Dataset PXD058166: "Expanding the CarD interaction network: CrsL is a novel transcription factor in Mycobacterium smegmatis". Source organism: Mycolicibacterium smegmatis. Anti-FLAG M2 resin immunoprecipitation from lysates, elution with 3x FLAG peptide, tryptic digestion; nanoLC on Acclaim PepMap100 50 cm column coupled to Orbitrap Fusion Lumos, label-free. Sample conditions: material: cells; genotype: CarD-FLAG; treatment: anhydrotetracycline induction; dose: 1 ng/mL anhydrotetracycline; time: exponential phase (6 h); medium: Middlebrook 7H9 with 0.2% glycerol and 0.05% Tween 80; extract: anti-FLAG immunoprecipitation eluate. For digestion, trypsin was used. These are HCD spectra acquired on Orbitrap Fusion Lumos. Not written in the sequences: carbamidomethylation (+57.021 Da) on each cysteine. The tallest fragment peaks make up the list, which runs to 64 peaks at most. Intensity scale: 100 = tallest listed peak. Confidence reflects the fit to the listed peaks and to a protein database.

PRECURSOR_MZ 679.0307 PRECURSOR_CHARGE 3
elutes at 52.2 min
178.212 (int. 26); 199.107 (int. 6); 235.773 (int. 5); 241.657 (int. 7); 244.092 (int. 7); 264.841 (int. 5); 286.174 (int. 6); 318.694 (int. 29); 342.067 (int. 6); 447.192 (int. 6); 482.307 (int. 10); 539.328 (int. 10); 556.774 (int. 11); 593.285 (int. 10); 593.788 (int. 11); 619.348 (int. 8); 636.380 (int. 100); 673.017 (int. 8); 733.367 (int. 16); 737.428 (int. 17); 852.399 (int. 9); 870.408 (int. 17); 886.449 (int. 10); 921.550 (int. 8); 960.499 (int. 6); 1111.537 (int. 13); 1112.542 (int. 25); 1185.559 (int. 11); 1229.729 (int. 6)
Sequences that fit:
1. EGGTFHQLPFALTPGPPIR [0.90]
Formula: C95H143N25O25
Theoretical neutral mass: 2034.0687 Da
Precursor error: +0.8 ppm
Intensity explained: 65%
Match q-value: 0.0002
Protein: ATPase (MSMEI_4917, I7GDF3)
Residues: 682-700
Taxon: Mycolicibacterium smegmatis
Neutral mass: 2034.070 Da
Residues whose order the peaks leave open: E1-G3, T4-L8, P9-F10, P16-R19
Assigned peaks:
m/z 482.307: y(4)
m/z 241.657: y(4)++
m/z 539.328: y(5)
m/z 636.380: y(6)
m/z 318.694: y(6)++
m/z 737.428: y(7)
m/z 921.550: y(9)
m/z 244.092: b(3)
m/z 870.408: b(8)
m/z 1185.559: b(11)
m/z 593.285: b(11)++
m/z 619.348: y(6)-NH3
m/z 852.399: b(8)-H2O
m/z 199.107: int(TP)
m/z 286.174: int(ALT)
m/z 593.788: b(11)++ 13C